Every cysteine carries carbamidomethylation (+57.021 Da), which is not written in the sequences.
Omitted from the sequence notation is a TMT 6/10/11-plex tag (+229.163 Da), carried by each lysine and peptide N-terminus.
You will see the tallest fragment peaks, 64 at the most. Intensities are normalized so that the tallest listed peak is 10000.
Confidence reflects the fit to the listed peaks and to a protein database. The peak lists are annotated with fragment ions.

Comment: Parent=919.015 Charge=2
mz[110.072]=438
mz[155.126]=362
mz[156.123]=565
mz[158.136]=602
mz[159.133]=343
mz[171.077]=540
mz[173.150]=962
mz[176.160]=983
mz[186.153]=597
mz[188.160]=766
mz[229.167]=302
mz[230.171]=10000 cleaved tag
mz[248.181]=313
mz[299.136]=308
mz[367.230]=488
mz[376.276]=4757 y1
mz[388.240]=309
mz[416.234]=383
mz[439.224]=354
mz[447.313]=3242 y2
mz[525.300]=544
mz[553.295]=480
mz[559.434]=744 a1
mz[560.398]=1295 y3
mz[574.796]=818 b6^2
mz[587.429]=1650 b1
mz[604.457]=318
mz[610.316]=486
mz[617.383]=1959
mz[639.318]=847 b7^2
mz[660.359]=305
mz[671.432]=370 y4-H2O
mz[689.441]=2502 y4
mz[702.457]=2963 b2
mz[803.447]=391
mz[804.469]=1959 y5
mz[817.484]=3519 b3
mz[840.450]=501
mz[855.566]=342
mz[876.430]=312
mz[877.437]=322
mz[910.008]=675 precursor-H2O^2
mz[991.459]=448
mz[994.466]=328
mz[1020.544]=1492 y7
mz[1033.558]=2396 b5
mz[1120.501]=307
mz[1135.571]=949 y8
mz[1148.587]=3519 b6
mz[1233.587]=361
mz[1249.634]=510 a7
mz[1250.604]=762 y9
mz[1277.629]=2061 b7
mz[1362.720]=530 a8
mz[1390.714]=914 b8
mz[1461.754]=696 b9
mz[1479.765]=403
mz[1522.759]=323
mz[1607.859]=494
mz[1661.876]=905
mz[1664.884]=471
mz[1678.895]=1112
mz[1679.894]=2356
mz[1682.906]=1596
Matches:
  KDDTDDEIAK (99%)
PTMs: only the fixed ones
Chemical formula: C70[13C]12H136N15[15N]3O28
Calculated monoisotopic mass: 1836.0085 Da
Protein match: Calnexin (Canx, P35564)
Protein's organism: Mus musculus
Neutral mass: 1836.015 Da
Order not shown by the fragments: T4-D5

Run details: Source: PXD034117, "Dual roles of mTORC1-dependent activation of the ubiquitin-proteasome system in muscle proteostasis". The biological material was derived from Mus musculus. Sample conditions: material: skeletal muscle. Proteins were digested with trypsin. Measurements were performed with Q Exactive HF as the instrument.